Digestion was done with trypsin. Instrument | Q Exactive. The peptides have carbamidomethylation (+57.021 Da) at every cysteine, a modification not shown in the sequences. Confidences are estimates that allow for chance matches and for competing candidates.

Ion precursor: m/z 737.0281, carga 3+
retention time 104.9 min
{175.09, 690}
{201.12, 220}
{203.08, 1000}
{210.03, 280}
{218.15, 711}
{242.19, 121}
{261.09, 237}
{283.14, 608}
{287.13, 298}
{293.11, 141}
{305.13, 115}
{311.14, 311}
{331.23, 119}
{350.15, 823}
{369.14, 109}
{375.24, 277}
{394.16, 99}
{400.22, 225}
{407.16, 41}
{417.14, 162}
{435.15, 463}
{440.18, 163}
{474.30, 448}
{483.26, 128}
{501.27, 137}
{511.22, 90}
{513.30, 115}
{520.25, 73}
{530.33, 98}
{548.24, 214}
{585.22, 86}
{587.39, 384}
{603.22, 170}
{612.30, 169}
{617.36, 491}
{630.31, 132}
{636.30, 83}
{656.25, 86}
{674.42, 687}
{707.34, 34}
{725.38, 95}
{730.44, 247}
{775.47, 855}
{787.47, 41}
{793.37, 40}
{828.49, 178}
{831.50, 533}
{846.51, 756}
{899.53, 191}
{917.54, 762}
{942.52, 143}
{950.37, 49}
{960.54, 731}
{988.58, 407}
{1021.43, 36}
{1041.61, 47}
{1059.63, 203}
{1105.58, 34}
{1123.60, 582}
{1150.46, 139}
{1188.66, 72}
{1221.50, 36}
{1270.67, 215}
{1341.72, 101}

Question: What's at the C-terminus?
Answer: R (arginine).

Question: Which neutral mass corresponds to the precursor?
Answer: 2208.062 Da, calculated as (m/z − 1.00728) × 3.

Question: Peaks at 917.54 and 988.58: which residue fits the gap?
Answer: Gap 71.04: alanine (A), residue mass 71.04.

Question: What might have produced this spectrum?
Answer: SSMEISEEGAEAAAATSLVISR (prob. 99%)

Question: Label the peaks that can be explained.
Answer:
y3: 375.24
a4: 407.16
b4-H2O: 417.14
b4: 435.15
y4: 474.30
a5: 520.25
b5: 548.24
y5: 587.39
y6: 674.42
y7: 775.47
y8-H2O: 828.49
y8: 846.51
y9-H2O: 899.53
y9: 917.54
b9: 950.37
y10: 988.58
b10: 1021.43
y11-H2O: 1041.61
y11: 1059.63
b11: 1150.46
y12: 1188.66
b12: 1221.50

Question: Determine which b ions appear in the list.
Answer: b4, b5, b9, b10, b11 and b12.